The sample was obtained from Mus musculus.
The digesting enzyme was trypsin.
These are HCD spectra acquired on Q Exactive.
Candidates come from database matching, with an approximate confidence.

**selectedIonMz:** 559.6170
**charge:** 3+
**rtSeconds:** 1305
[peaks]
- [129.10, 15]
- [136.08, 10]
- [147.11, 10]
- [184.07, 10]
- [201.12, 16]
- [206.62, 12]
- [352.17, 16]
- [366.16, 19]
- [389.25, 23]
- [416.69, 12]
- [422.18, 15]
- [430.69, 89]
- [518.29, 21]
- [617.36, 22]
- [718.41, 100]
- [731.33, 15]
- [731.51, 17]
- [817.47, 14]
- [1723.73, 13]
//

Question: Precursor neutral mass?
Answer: In daltons, 1675.829, from (m/z − 1.00728) × 3.

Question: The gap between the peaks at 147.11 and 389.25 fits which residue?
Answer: The two peaks differ by 242.14; this matches lysine (K) with a diglycine remnant of ubiquitin, residue mass 242.14.

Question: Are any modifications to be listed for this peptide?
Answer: Reportable modification: yes; a diglycine remnant of ubiquitin on K12.

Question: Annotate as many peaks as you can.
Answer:
| m/z | ion |
|---|---|
| 147.11 | y_1 +K |
| 389.25 | y_2 +K[+114.0429] |
| 518.29 | y_3 +E |
| 617.36 | y_4 +V |
| 718.41 | y_5 +T |
| 817.47 | y_6 +V |
| 731.33 | b_6 |
| 366.16 | b_6 2+ |
| 430.69 | b_7 2+ +E |
| 129.10 | y_1-H2O |
| 422.18 | b_7-NH3 2+ |
| 201.12 | internal VT |

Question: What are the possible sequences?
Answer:
1. NNHIDHEVTVEK[+114.0429]K (98%)

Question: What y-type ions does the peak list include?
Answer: y1, y2, y3, y4, y5 and y6.

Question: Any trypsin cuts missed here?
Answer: No, none.

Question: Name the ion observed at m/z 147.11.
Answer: The peak at m/z 147.11 comes from y_1, that is, the last residue (K), charge 1+.

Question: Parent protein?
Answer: Midasin (Mdn1, A2ANY6), residues 1919 to 1931.